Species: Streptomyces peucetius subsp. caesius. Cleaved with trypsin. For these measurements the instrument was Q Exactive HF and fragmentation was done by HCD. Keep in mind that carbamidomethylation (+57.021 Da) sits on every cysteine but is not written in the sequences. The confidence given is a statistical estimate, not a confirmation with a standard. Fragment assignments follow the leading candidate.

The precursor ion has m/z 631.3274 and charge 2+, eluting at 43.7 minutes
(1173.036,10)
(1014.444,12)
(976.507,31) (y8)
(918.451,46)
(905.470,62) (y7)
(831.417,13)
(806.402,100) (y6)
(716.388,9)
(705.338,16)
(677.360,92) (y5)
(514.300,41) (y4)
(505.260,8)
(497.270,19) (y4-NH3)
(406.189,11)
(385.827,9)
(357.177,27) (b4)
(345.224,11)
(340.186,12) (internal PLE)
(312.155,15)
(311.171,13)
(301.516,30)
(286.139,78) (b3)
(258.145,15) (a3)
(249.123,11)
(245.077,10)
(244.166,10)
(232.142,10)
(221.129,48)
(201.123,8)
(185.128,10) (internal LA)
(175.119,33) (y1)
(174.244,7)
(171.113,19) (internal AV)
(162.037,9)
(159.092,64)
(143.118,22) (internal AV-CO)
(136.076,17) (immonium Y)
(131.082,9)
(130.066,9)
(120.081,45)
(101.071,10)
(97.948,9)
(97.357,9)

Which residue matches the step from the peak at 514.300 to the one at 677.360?
The observed gap, 163.060, agrees with the residue mass of tyrosine (Y), 163.063.

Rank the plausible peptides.
GDLAVEYPLER
Estimated confidence: 99%
Probably mixed in: TGWSDEEILGR, charge 2, m/z 631.80; its peaks: 232.14 y2; 345.22 y3; 716.39 y6; 831.42 y7; 918.45 y8